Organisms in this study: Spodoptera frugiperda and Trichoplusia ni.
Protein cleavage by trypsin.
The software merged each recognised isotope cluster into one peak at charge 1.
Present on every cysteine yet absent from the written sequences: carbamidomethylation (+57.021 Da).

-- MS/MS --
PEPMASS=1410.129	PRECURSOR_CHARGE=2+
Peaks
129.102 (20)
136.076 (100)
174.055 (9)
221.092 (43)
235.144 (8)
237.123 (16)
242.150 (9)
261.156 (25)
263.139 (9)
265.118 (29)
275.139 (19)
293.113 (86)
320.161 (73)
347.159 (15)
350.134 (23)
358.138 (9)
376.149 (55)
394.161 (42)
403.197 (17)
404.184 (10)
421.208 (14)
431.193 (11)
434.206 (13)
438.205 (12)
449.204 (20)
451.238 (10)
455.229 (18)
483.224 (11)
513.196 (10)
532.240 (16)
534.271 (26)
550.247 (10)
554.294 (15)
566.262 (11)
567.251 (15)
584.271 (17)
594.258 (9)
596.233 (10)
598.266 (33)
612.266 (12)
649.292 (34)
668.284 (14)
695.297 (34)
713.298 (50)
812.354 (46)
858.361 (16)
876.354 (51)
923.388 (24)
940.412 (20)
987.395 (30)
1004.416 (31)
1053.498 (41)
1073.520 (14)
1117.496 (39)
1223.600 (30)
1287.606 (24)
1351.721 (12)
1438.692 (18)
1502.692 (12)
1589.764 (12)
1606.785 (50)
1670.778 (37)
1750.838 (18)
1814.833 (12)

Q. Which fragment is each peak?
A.
| m/z | ion |
|---|---|
| 261.156 | y2+ |
| 598.266 | y4+ |
| 713.298 | y5+ |
| 876.354 | y6+ |
| 1004.416 | y7+ |
| 1117.496 | y8+ |
| 1287.606 | y10+ |
| 1502.692 | y12+ |
| 1670.778 | y14+ |
| 1814.833 | y16+ |
| 221.092 | b2+ |
| 320.161 | b3+ |
| 483.224 | b4+ |
| 612.266 | b5+ |
| 129.102 | y1-H2O+ |
| 434.206 | y3-NH3+ |
| 649.292 | y5-CH4SO+ |
| 812.354 | y6-CH4SO+ |
| 940.412 | y7-CH4SO+ |
| 1053.498 | y8-CH4SO+ |
| 1223.600 | y10-CH4SO+ |
| 1438.692 | y12-CH4SO+ |
| 1606.785 | y14-CH4SO+ |
| 1750.838 | y16-CH4SO+ |
| 594.258 | b5-H2O+ |
| 695.297 | b6-H2O+ |
| 858.361 | b7-H2O+ |
| 455.229 | a4+ |
| 584.271 | a5+ |
| 235.144 | int(VY-CO) |
| 237.123 | int(TY-CO) |
| 242.150 | int(LQ) |
| 263.139 | int(VY) |
| 265.118 | int(TY) |
| 293.113 | int(YE) |
| 350.134 | int(YEG) |
| 376.149 | int(YET-H2O) |
| 394.161 | int(YET) |
| 449.204 | int(GVYE) |
| 554.294 | int(PASQGI) |
| 136.076 | Y immonium |

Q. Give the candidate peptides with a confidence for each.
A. YGVYETYEGSPASQGILQYDM[+15.9949]W[+3.9949]NK [very likely]